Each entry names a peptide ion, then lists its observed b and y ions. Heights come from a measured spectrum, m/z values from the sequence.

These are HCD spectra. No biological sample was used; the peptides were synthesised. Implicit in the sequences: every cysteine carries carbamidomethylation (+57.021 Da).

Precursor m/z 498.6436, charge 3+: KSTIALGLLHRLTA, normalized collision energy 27
1064.6575[6%] (y10)
993.6204[7%] (y9)
897.5768[4%] (b9)
880.5363[27%] (y8)
823.5148[5%] (y7)
784.4927[26%] (b8)
710.4308[33%] (y6)
702.9379[2%] (b13²⁺)
683.4142[100%] (y13²⁺)
671.4086[25%] (b7)
639.8983[33%] (y12²⁺)
614.3872[5%] (b6)
597.3467[62%] (y5)
595.8720[7%] (b11²⁺)
589.3744[14%] (y11²⁺)
532.8324[19%] (y10²⁺)
517.8215[3%] (b10²⁺)
501.3031[12%] (b5)
497.3138[14%] (y9²⁺)
460.2878[16%] (y4)
440.7718[16%] (y8²⁺)
430.2660[2%] (b4)
412.2610[5%] (y7²⁺)
355.7190[22%] (y6²⁺)
336.2080[4%] (b7²⁺)
307.6972[2%] (b6²⁺)
304.1867[2%] (y3)
299.1770[25%] (y5²⁺)
216.1343[5%] (b2)
191.1026[4%] (y2)

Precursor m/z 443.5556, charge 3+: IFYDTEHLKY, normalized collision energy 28
1068.4996[12%] (y8)
905.4363[54%] (y7)
790.4094[23%] (y6)
689.3617[6%] (y5)
608.2877[64%] (y9²⁺)
560.3191[14%] (y4)
539.2500[1%] (b4)
534.7535[100%] (y8²⁺)
453.2218[21%] (y7²⁺)
423.2602[9%] (y3)
395.7083[12%] (y6²⁺)
345.1845[1%] (y5²⁺)
310.1761[23%] (y2)
280.6632[2%] (y4²⁺)
261.1598[18%] (b2)
182.0812[21%] (y1)

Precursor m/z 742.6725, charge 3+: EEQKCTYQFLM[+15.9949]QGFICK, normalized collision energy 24
1327.5988[4%] (b10)
1287.6224[11%] (y10)
1214.5146[15%] (b9)
1159.5638[39%] (y9)
1067.4463[20%] (b8)
1012.4954[43%] (y8)
984.4625[13%] (y15²⁺)
960.4370[9%] (b15²⁺)
939.3876[20%] (b7)
920.4332[8%] (y14²⁺)
903.8949[15%] (b14²⁺)
899.4114[100%] (y7)
830.3607[10%] (b13²⁺)
801.8500[4%] (b12²⁺)
776.3243[12%] (b6)
752.3760[44%] (y6)
737.8207[10%] (b11²⁺)
725.8465[9%] (y11²⁺)
664.3030[15%] (b10²⁺)
644.3149[16%] (y10²⁺)
624.3174[50%] (y5)
607.7610[32%] (b9²⁺)
580.2856[27%] (y9²⁺)
567.2960[17%] (y4)
534.2267[33%] (b8²⁺)
506.7513[31%] (y8²⁺)
450.2093[22%] (y7²⁺)
420.2275[24%] (y3)
387.1510[4%] (b3)
307.1435[69%] (y2)
259.0925[3%] (b2)
147.1128[24%] (y1)

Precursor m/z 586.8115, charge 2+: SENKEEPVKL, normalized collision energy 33
1085.5837[1%] (y9)
1041.5211[2%] (b9)
956.5411[31%] (y8)
913.4261[86%] (b8)
842.4982[18%] (y7)
814.3577[16%] (b7)
717.3050[76%] (b6)
714.4033[19%] (y6)
588.2624[28%] (b5)
585.3607[9%] (y5)
543.2955[3%] (y9²⁺)
521.2642[3%] (b9²⁺)
478.7742[23%] (y8²⁺)
459.2198[13%] (b4)
456.3181[38%] (y4)
421.7527[3%] (y7²⁺)
407.6825[15%] (b7²⁺)
359.2653[5%] (y3)
359.1561[3%] (b6²⁺)
331.1248[9%] (b3)
260.1969[100%] (y2)
217.0819[36%] (b2)
132.1019[4%] (y1)

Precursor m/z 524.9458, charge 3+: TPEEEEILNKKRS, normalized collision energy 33
1374.7223[1%] (y11)
1245.6797[1%] (y10)
1116.6372[3%] (y9)
987.5945[3%] (y8)
941.4462[1%] (b8)
858.5519[6%] (y7)
828.3622[5%] (b7)
745.4679[21%] (y6)
736.3912[56%] (y12²⁺)
715.2781[11%] (b6)
687.8648[100%] (y11²⁺)
632.3839[38%] (y5)
623.3435[67%] (y10²⁺)
586.2355[4%] (b5)
558.8222[29%] (y9²⁺)
518.3409[18%] (y4)
494.3009[18%] (y8²⁺)
457.1929[4%] (b4)
429.7796[25%] (y7²⁺)
390.2459[24%] (y3)
373.2376[18%] (y6²⁺)
328.1503[9%] (b3)
316.6956[14%] (y5²⁺)
262.1510[9%] (y2)
259.6741[5%] (y4²⁺)
199.1077[48%] (b2)
106.0499[1%] (y1)

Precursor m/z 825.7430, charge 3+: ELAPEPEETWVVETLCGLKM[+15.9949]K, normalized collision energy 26
1194.6221[5%] (y10)
1117.0476[12%] (y19²⁺)
1095.5537[4%] (y9)
1081.5291[63%] (y18²⁺)
1033.0027[8%] (y17²⁺)
968.4814[100%] (y16²⁺)
966.5111[1%] (y8)
919.9550[1%] (y15²⁺)
855.4337[6%] (y14²⁺)
790.9124[2%] (y13²⁺)
752.3793[4%] (y6)
647.3489[3%] (y11²⁺)
592.3487[1%] (y5)
422.2432[1%] (y3)
314.1711[8%] (b3)
294.1482[2%] (y2)
268.1673[5%] (y4²⁺)
243.1339[23%] (b2)
147.1128[2%] (y1)

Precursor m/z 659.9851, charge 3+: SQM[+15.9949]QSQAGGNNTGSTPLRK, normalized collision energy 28
881.9286[100%] (y17²⁺)
808.4109[43%] (y16²⁺)
777.3196[4%] (b7)
758.4519[19%] (y7)
744.3817[49%] (y15²⁺)
706.2825[7%] (b6)
700.8657[26%] (y14²⁺)
636.8364[31%] (y13²⁺)
614.3984[5%] (y5)
601.3178[27%] (y12²⁺)
578.2239[8%] (b5)
572.8071[4%] (y11²⁺)
544.2964[4%] (y10²⁺)
513.3508[11%] (y4)
491.1919[8%] (b4)
487.2749[4%] (y9²⁺)
379.7296[3%] (y7²⁺)
363.1333[14%] (b3)
216.0979[54%] (b2)
147.1128[4%] (y1)

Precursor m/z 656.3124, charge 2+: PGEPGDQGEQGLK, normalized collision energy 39
1214.5648[8%] (y12)
1052.4280[2%] (b11)
1028.5007[61%] (y10)
931.4479[22%] (y9)
874.4265[9%] (y8)
759.3995[12%] (y7)
631.3409[21%] (y6)
574.3195[4%] (y5)
553.2253[4%] (b6)
514.7540[28%] (y10²⁺)
445.2769[13%] (y4)
381.1768[3%] (b4)
317.2183[11%] (y3)
284.1241[64%] (b3)
260.1969[5%] (y2)
155.0815[100%] (b2)
147.1128[15%] (y1)

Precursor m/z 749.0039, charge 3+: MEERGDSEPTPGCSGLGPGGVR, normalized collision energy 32
1311.6473[2%] (y14)
1286.5317[1%] (b12)
1214.5946[4%] (y13)
1132.4575[53%] (b10)
1113.5470[89%] (y12)
1016.4942[41%] (y11)
959.4727[18%] (y10)
934.3571[100%] (b8)
805.3145[11%] (b7)
799.4421[51%] (y9)
718.2825[18%] (b6)
712.4100[35%] (y8)
655.3886[15%] (y7)
607.8010[2%] (y13²⁺)
566.7324[2%] (b10²⁺)
557.2771[94%] (y12²⁺)
546.2341[5%] (b4)
542.3045[64%] (y6)
516.2086[8%] (b9²⁺)
485.2831[26%] (y5)
480.2400[2%] (y10²⁺)
467.6822[3%] (b8²⁺)
388.2303[2%] (y4)
331.2088[2%] (y3)
261.0904[2%] (b2)
243.1452[4%] (y5²⁺)
175.1190[8%] (y1)

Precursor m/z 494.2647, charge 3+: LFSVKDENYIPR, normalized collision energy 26
1096.5310[2%] (b9)
1034.5265[4%] (y8)
933.4677[3%] (b8)
906.4316[9%] (y7)
819.4247[1%] (b7)
791.4046[3%] (y6)
684.3513[42%] (y11²⁺)
662.3621[2%] (y5)
610.8171[100%] (y10²⁺)
567.3011[6%] (y9²⁺)
548.7691[1%] (b9²⁺)
548.3191[5%] (y4)
517.7669[22%] (y8²⁺)
467.2375[1%] (b8²⁺)
385.2558[7%] (y3)
348.1918[1%] (b3)
274.6632[1%] (y4²⁺)
272.1717[14%] (y2)
261.1598[12%] (b2)
175.1190[1%] (y1)

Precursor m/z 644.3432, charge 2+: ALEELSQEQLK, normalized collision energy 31
1103.5579[54%] (y9)
974.5153[47%] (y8)
845.4727[64%] (y7)
732.3887[100%] (y6)
645.3566[20%] (y5)
556.2977[6%] (b5)
517.2980[18%] (y4)
443.2137[27%] (b4)
388.2554[11%] (y3)
314.1711[29%] (b3)
260.1969[15%] (y2)
185.1284[70%] (b2)
147.1128[23%] (y1)

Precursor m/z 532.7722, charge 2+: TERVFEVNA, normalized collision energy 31
975.4894[3%] (b8)
861.4465[42%] (b7)
834.4468[5%] (y7)
762.3781[100%] (b6)
633.3355[17%] (b5)
486.2671[7%] (b4)
387.1987[7%] (b3)
381.6927[7%] (b6²⁺)
204.0979[20%] (y2)

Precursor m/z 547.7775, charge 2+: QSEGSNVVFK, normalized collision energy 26
966.4891[27%] (y9)
879.4570[53%] (y8)
801.3737[1%] (b8)
750.4145[100%] (y7)
702.3053[1%] (b7)
693.3930[32%] (y6)
606.3610[30%] (y5)
492.3181[17%] (y4)
483.7482[2%] (y9²⁺)
440.2322[4%] (y8²⁺)
393.2496[59%] (y3)
375.7109[1%] (y7²⁺)
345.1405[6%] (b3)
294.1812[93%] (y2)
216.0979[21%] (b2)
147.1128[44%] (y1)